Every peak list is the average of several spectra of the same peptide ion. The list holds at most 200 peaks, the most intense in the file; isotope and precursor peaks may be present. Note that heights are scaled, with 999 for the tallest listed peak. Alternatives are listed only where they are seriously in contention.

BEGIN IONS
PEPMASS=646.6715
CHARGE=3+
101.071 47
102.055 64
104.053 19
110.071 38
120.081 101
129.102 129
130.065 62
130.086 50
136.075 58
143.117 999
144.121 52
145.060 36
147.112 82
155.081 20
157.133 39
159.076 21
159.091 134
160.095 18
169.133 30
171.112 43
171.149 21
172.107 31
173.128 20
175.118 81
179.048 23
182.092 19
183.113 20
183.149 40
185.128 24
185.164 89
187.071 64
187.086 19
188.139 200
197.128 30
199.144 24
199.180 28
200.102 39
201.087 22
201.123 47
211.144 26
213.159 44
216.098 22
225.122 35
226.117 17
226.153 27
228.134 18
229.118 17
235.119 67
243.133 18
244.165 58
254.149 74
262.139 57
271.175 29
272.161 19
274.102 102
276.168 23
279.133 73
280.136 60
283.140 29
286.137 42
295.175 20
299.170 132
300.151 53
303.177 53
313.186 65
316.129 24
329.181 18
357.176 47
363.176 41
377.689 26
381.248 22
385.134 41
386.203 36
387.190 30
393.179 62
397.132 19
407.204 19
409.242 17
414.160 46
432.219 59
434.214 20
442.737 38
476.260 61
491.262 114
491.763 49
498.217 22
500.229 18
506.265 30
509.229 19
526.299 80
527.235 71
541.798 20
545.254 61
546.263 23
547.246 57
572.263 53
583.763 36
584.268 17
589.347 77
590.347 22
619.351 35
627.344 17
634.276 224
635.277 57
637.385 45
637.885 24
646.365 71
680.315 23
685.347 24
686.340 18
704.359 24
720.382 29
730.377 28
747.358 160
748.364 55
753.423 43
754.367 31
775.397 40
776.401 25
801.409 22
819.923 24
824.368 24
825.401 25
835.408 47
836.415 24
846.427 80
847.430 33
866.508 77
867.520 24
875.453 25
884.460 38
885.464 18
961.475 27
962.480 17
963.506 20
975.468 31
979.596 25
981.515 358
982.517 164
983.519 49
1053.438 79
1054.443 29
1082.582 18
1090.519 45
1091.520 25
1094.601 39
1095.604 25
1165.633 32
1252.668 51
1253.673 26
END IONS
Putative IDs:
1) (cm)-IQSGELSAIPHQLIMDK [very strong]
Mods: carboxymethylation on the N-terminus | Explained intensity: 23% | Bonds covered: 12 of 16 | Protein match: D-tagatose-1,6-bisphosphate aldolase subunit GatZ (gatZ, P0C8J8) | Residues: 390-406 | Species: Escherichia coli | Stretches of unproven order: I1-Q2, G4-L6, H11-Q12
Peaks accounted for: immonium Q at 101.07 | immonium E at 102.06 | immonium M at 104.05 | immonium H at 110.07 | y1-H2O at 129.10 | y1-NH3 at 130.09 | y1 at 147.11 | y2 at 262.14 | a2 at 272.16 | b2 at 300.15 | b3 at 387.19 | y3 at 393.18 | y7-NH3 2+ at 434.21 | y7 2+ at 442.74 | y8 2+ at 491.26 | y8 2+ M+1 at 491.76 | y4 at 506.27 | y5 at 619.35 | b6 at 686.34 | y6-NH3 at 730.38 | y15 2+ at 819.92 | y16-NH3 2+ at 875.45 | y7 at 884.46 | y7 M+1 at 885.46 | y8-H2O at 963.51 | y8 at 981.52 | y8 M+1 at 982.52 | y8 M+2 at 983.52 | y9 at 1094.60 | y9 M+1 at 1095.60 | y10 at 1165.63 | y11 at 1252.67 | y11 M+1 at 1253.67

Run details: Species of origin: Escherichia coli. Fragmentation was done with HCD.